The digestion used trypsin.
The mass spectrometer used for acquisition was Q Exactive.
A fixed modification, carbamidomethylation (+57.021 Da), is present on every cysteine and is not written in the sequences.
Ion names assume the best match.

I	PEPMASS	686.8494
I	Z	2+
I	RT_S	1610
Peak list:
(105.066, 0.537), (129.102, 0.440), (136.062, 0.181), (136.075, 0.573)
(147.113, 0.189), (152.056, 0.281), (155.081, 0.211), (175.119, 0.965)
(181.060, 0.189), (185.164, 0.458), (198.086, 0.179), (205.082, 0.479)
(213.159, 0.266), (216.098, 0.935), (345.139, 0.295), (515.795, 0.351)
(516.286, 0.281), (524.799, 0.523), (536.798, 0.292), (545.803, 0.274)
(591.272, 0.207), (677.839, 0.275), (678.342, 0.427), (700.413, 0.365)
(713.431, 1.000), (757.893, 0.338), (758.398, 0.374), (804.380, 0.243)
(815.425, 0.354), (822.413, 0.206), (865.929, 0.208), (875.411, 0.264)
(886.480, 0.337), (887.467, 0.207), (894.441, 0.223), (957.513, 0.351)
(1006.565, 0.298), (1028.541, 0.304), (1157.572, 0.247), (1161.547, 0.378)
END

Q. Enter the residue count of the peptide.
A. 14 residues in total.

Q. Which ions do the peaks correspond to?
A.
175.119	y1
700.413	y7
815.425	y8
886.480	y9
957.513	y10
1028.541	y11
1157.572	y12
216.098	b2
345.139	b3
198.086	b2-H2O
677.839	precursor-H2O^2
678.342	precursor-NH3^2

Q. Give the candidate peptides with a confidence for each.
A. {"SQEAAADANVAAVR": "90%"}